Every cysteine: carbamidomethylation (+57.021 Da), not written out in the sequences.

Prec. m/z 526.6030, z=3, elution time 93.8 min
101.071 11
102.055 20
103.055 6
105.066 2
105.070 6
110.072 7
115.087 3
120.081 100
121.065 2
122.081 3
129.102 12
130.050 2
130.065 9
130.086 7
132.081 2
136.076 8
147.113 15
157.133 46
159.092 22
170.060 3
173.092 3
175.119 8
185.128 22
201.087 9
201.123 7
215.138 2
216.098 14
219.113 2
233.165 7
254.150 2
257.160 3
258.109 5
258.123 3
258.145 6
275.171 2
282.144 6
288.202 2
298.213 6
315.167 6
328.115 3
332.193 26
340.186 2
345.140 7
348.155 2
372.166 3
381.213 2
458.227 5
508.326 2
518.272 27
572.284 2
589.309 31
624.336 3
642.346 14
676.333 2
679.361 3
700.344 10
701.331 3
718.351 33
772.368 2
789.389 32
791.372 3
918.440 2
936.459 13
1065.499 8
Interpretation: ALLSQEFAEAWGQK (0.99)
Modifications: none; Chemical formula: C72H108N18O22; Calculated mass: 1576.7886 Da; Error: -0.9 ppm; Explained intensity: 85%; Neutral mass: 1576.787 Da
Fragment annotation: 101.07 = Q immonium, 102.06 = E immonium, 120.08 = F immonium, 129.10 = y1-H2O, 130.09 = y1-NH3, 147.11 = y1, 157.13 = a2, 159.09 = W immonium, 173.09 = internal AE-CO, 185.13 = b2, 201.09 = internal AE, 201.12 = internal LS, 216.10 = internal SQ, 219.11 = internal FA, 257.16 = y2-H2O, 258.11 = internal QE, 258.12 = internal AW, 258.15 = y2-NH3, 275.17 = y2, 298.21 = b3, 315.17 = y3-NH3, 332.19 = y3, 345.14 = internal SQE, 348.16 = internal EFA, 372.17 = internal WGQ, 458.23 = internal LSQE, 518.27 = y4, 572.28 = y5-NH3, 589.31 = y5, 624.34 = b6-H2O, 642.35 = b6, 700.34 = y6-H2O, 701.33 = y6-NH3, 718.35 = y6, 772.37 = y7-NH3, 789.39 = y7, 918.44 = y8-H2O, 936.46 = y8, 1065.50 = y9

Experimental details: Organism of origin: Homo sapiens. Sample conditions: extract: depleted plasma, basic reversed-phase peptide fraction; fraction: 4. Fragment ions were generated by HCD.